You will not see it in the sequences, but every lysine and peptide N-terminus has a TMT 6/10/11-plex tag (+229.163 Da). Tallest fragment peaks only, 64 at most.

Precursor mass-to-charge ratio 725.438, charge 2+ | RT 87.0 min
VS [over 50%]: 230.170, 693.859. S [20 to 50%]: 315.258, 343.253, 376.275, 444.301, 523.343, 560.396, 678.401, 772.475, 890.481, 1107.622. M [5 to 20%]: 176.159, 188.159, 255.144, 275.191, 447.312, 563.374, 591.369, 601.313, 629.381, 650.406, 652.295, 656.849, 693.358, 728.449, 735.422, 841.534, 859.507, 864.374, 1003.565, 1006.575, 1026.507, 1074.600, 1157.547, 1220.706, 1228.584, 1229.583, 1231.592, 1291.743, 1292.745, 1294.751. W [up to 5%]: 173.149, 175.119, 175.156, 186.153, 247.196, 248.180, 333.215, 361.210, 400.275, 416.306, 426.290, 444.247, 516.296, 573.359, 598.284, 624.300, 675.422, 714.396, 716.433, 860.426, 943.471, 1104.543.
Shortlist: {"ITFSPDLAK": 0.99}
Modifications: only the fixed ones; Molecular formula: C62[13C]8H114N12[15N]2O18; Calculated mass: 1448.8645 Da; Backbone bonds with an ion: 8 of 8; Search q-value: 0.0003; Protein match: DNA topoisomerase 2 (Top2, P15348); Position in protein: 198-206; Observed mass: 1448.861 Da; Order taken from the database: none
Annotation: 230.170 (whole tag) | 315.258 (a1) | 343.253 (b1) | 376.275 (y1) | 416.306 (a2) | 426.290 (b2-H2O) | 444.301 (b2) | 447.312 (y2) | 560.396 (y3) | 563.374 (a3) | 573.359 (b3-H2O) | 591.369 (b3) | 650.406 (a4) | 675.422 (y4) | 678.401 (b4) | 716.433 (p-H2O++) | 772.475 (y5) | 859.507 (y6) | 890.481 (b6) | 1003.565 (b7) | 1006.575 (y7) | 1074.600 (b8) | 1107.622 (y8)

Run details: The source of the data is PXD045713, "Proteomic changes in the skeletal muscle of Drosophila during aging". Origin (species): Drosophila melanogaster. Experimental condition: run type: fraction series; strain: w1118; material: thorax (skeletal muscle), male; mixed conditions: age 1 week and 8 weeks; fraction: 4. The peptides result from digestion with trypsin. Instrument: Orbitrap Fusion, HCD.